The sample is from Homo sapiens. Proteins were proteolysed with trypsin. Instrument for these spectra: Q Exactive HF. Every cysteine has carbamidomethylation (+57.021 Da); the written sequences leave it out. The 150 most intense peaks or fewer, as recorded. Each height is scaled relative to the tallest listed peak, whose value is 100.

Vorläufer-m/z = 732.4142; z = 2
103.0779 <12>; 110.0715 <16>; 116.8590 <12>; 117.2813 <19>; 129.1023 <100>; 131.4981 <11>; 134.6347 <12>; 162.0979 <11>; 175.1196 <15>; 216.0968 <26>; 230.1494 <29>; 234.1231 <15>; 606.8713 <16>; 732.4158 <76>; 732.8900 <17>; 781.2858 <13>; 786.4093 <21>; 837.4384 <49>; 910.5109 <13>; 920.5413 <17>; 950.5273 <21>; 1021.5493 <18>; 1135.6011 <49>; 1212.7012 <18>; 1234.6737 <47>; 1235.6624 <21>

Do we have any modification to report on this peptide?
Modifications to report: none.

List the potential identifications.
1) TKVNALTYGEVLR (prob. 0.99)

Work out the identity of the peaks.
[(175.1196, "y1"), (837.4384, "y7"), (950.5273, "y8"), (1021.5493, "y9"), (1135.6011, "y10"), (1234.6737, "y11"), (230.1494, "b2"), (732.4158, "p^2+")]

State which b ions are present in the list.
b2.

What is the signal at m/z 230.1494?
m/z 230.1494 is identified as b2, representing the first 2 residues (TK), charge 1+.